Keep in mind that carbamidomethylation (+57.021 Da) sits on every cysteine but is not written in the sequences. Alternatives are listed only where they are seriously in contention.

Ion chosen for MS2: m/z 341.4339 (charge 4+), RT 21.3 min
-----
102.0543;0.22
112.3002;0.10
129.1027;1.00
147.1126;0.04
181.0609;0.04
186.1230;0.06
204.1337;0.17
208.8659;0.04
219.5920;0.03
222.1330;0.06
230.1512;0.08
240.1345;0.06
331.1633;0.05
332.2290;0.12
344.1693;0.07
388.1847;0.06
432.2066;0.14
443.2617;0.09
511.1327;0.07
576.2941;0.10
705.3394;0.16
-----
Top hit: TKSDIIEDEKGK
Confidence: firm, 99%
Competing matches: -
Mods: none
Chemical formula: C57H99N15O23
Calculated mass: 1361.7038 Da
Error: +2.0 ppm
Matched intensity: 84%
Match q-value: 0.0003
Protein match: 5'-nucleotidase (TPE_0395, S6A2R0)
Residues: 355-366
Neutral mass: 1361.706 Da
Peak annotations: 102.0543 is imm(E), 129.1027 is y1-18, 147.1126 is y1, 186.1230 is y2-18, 204.1337 is y2, 222.1330 is y4-18^2, 230.1512 is b2, 332.2290 is y3, 344.1693 is y6-18^2, 432.2066 is b4, 443.2617 is y4-18, 576.2941 is y5, 705.3394 is y6

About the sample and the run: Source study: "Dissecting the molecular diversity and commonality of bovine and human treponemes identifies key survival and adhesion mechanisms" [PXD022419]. Sample details: organism: Treponema pedis; material: cell pellet. The protease used was trypsin. MS instrument: Q Exactive.